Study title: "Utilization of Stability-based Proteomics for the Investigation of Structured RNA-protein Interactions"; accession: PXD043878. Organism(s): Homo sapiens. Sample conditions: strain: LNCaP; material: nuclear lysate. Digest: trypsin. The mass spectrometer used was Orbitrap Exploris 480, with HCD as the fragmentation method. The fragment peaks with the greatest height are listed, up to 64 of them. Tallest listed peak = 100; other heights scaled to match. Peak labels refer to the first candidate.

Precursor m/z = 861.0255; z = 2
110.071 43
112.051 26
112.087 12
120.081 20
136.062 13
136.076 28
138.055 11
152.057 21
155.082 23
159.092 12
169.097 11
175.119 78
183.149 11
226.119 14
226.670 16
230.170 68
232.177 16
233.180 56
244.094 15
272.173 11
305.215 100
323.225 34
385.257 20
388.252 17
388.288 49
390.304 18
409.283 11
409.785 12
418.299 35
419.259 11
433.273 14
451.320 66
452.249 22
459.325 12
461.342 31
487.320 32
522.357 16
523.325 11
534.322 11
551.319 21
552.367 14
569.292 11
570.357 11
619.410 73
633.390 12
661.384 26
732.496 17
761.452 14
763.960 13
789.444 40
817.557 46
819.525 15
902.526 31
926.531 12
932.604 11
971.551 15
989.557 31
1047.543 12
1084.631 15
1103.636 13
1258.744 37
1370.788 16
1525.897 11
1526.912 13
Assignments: tag ion (305.215), y1 (451.320), y2 (522.357), y3 (619.410), a3 (633.390), b3 (661.384), y4 (732.496), a4 (761.452), b4 (789.444), y5 (819.525), b5 (902.526), y6 (932.604), b6-18 (971.551), b6 (989.557), b7-18 (1084.631)
Matches:
#1 (+42.01)-ADK(+304.21)QISLPAK(+304.21) (high)
Elemental formula: C65[13C]14H135N15[15N]4O22; Monoisotopic mass: 1720.0380 Da; Mass error: -0.9 ppm; Protein's organism: Homo sapiens